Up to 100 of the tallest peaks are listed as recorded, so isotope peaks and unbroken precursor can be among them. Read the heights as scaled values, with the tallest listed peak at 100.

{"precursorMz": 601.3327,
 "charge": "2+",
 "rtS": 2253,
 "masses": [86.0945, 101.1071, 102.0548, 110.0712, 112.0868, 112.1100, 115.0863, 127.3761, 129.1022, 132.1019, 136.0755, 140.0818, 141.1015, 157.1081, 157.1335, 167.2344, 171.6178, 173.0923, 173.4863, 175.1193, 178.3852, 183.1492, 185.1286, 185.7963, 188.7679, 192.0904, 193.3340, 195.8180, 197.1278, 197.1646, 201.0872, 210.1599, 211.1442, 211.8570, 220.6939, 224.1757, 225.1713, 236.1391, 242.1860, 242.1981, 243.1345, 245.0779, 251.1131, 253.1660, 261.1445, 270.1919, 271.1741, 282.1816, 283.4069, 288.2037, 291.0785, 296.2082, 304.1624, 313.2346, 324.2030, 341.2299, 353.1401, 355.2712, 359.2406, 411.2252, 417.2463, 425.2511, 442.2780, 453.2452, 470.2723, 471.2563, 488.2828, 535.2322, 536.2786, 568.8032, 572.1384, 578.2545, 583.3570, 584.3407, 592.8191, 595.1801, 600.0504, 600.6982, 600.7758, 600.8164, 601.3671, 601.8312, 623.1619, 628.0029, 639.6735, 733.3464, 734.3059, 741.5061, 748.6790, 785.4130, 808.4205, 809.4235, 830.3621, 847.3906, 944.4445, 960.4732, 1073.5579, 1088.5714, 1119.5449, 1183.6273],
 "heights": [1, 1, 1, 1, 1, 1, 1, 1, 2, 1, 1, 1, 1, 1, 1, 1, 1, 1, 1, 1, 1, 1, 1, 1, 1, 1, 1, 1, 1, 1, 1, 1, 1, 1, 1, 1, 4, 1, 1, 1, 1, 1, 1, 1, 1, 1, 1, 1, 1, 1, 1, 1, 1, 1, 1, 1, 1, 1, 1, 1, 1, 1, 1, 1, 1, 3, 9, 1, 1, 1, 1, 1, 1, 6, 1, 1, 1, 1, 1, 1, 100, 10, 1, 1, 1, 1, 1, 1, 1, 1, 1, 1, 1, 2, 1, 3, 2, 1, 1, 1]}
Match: KLLNNSDERL 99%
Molecular formula: C50H88N16O18
Theoretical neutral mass: 1200.6463 Da
Error: +3.8 ppm
Matched intensity: 8%
Taxon: Homo sapiens
Neutral mass: 1200.651 Da
Fragment matches:
- immonium L/I, 86.0945
- a1, 101.1071
- immonium E, 102.0548
- immonium R-NH3, 112.0868
- y1, 132.1019
- b2-H2O, 224.1757
- b2, 242.1860
- y2-H2O, 270.1919
- y2-NH3, 271.1741
- y2, 288.2037
- b3, 355.2712
- y3, 417.2463
- b5, 583.3570
- prec-NH3(2+), 592.8191
- y6, 733.3464
- b7, 785.4130
- y7-NH3, 830.3621
- y7, 847.3906
- y8, 960.4732
- y9, 1073.5579

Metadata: Taxonomy: Homo sapiens. Recorded for this sample: run type: fraction series; strain: SK-N-MC expressing HLA-A*02:01; material: cells; health: Ewing sarcoma; treatment: untreated; extract: HLA class I peptides (bb7.2 immunoprecipitation); fraction: 6. The analysis was done without digesting the sample with a protease. Recorded on Orbitrap Fusion.